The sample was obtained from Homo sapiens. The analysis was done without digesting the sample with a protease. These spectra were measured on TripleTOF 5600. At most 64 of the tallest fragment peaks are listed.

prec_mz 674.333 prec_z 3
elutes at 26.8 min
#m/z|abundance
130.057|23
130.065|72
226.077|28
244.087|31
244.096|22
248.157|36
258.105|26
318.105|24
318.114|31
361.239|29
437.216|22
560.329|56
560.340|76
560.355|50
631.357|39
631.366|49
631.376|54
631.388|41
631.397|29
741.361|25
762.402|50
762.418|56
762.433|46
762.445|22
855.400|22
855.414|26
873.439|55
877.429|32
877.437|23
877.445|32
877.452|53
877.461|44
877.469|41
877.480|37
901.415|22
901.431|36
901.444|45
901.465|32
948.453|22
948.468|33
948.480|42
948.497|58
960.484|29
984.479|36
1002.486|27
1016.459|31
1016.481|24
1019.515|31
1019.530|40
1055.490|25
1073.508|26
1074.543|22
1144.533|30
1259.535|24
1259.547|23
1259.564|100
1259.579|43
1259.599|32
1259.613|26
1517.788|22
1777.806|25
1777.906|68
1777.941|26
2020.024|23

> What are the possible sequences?
1. NEDLRSWTAADMAAQITK (0.99)

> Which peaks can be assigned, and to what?
mz,ion
226.077,b2-H2O
244.096,b2
248.157,y2
258.105,int. AAD
318.114,int. ADM
361.239,y3
560.340,y5
631.376,y6
762.418,y7
877.445,y8
901.415,b7
948.480,y9
1019.515,y10
1055.490,b9-H2O
1073.508,b9
1144.533,b10
1259.564,b11
1777.906,y16

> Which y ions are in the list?
y2, y3, y5, y6, y7, y8, y9, y10 and y16.